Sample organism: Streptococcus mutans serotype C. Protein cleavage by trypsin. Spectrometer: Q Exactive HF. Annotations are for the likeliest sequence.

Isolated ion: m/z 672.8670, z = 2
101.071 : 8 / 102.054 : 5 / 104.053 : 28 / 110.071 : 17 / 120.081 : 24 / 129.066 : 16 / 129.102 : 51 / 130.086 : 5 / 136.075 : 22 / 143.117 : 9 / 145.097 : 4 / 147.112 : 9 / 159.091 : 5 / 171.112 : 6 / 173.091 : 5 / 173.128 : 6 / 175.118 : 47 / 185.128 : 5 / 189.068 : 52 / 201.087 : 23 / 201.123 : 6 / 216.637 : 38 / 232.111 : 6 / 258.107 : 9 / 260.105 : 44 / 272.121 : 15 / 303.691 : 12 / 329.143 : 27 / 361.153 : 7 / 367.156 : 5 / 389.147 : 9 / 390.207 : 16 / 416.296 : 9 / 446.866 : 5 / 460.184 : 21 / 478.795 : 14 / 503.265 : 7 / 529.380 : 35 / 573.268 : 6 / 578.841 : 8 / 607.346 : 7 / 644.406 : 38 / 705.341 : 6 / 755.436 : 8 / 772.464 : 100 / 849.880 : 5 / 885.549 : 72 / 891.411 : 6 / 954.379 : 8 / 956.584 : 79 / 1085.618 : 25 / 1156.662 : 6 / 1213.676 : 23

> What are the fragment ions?
101.071: Q immonium
102.054: E immonium
104.053: M immonium
129.066: int. GA
173.091: int. AE-CO
175.118: y1
185.128: int. AI
189.068: b2
201.087: int. AE
232.111: a3
258.107: int. GAE
260.105: b3
272.121: int. AEA
329.143: int. GAEA
361.153: a4
389.147: b4
416.296: y3
460.184: b5
478.795: y8(2+)
529.380: y4
573.268: b6
607.346: y11(2+)
644.406: y5
755.436: y6-NH3
772.464: y6
885.549: y7
956.584: y8
1085.618: y9
1156.662: y10
1213.676: y11

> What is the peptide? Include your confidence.
MGAEAIQDLLKR (secure)

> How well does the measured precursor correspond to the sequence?
Referenced to the computed m/z of 672.8688, the error is -2.7 ppm.

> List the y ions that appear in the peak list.
y1, y3, y4, y5, y6, y7, y8, y9, y10 and y11.

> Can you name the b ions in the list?
b2, b3, b4, b5 and b6.